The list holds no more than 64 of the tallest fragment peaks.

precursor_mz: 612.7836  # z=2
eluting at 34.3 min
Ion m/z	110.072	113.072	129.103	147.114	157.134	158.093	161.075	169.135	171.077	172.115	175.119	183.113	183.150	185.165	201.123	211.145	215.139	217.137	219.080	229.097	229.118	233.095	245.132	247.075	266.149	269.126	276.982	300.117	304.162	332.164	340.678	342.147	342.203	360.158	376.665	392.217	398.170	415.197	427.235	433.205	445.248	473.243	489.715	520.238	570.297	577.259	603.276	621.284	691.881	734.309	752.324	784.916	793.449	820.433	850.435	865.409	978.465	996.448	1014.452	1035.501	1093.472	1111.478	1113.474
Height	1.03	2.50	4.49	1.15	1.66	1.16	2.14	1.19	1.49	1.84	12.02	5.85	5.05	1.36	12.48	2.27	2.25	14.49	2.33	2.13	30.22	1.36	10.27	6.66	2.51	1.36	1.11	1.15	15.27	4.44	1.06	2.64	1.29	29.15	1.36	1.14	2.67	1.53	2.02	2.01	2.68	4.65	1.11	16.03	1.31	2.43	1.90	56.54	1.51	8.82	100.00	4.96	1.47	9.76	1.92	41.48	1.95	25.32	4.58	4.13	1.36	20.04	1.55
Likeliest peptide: LDMLMTSEER
Certainty: 99%
Lower-ranked matches: nothing close
Modified residues: none
Calculated monoisotopic mass: 1223.5526 Da
From protein: Histone-lysine N-methyltransferase SMYD3 (SMYD3, Q9H7B4)
Measured neutral mass: 1223.553 Da
Identified fragments: y6 = 752.324, y5 = 621.284, y7 = 865.409, b2 = 229.118, b3 = 360.158, y8 = 996.448, y9 = 1111.478, y4 = 520.238, y2 = 304.162, internal ML-CO = 217.137, a2 = 201.123, y1 = 175.119, internal ML = 245.132, y6-H2O = 734.309, internal DM = 247.075, b4 = 473.243, a3 = 332.164, a4 = 445.248, b3-H2O = 342.147, internal DM-CO = 219.080, y3 = 433.205, y5-H2O = 603.276, y3-H2O = 415.197, internal MT = 233.095, y9-H2O = 1093.472, y6++ = 376.665, y1-NH3 = 158.093

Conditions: Source organism: Homo sapiens. The fragments were produced by HCD.